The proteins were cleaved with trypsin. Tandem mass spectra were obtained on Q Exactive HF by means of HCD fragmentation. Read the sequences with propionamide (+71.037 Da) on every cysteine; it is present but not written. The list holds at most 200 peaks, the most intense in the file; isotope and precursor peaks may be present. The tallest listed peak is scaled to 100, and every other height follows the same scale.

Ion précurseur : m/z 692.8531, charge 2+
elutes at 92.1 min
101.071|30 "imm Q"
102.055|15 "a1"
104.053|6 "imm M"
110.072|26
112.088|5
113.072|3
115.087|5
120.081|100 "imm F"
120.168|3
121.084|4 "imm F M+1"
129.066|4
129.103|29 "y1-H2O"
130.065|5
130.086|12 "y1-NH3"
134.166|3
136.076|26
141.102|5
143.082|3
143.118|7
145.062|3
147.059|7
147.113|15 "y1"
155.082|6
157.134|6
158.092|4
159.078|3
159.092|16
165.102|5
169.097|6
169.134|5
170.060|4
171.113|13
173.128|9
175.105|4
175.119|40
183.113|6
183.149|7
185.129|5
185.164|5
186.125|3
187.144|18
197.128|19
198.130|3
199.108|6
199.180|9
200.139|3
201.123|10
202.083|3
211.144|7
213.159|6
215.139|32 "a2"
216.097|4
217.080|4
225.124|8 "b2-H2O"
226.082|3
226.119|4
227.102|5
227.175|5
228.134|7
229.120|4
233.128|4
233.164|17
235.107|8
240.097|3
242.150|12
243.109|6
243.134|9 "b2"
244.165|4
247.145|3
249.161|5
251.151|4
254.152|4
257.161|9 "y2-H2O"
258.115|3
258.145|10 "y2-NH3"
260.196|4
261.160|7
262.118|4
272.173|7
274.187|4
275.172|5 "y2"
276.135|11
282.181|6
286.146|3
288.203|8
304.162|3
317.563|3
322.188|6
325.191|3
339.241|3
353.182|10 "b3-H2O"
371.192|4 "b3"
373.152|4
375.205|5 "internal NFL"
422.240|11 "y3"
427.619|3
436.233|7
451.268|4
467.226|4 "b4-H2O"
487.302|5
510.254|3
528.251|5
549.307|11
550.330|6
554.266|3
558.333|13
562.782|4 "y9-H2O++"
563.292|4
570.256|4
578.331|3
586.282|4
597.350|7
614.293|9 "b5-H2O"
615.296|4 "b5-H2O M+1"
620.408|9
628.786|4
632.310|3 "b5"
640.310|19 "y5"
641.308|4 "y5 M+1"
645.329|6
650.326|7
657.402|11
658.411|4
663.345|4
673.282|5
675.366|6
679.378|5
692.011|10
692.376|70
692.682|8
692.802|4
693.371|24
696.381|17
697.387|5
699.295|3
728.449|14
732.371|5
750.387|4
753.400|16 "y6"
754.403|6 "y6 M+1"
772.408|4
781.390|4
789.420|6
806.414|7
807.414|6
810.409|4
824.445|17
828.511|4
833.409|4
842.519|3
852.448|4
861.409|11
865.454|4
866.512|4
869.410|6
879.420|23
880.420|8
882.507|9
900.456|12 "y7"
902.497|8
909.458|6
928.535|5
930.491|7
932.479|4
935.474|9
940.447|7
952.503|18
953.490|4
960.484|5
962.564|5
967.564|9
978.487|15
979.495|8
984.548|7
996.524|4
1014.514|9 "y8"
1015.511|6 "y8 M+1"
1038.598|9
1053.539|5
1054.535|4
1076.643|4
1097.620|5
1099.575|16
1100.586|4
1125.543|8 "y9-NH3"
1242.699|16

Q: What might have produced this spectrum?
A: ELQNFLSMFQK (firm)

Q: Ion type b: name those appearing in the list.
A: b2, b3 and b5.

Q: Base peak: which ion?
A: That's imm F at m/z 120.081, in other words the immonium ion of phenylalanine.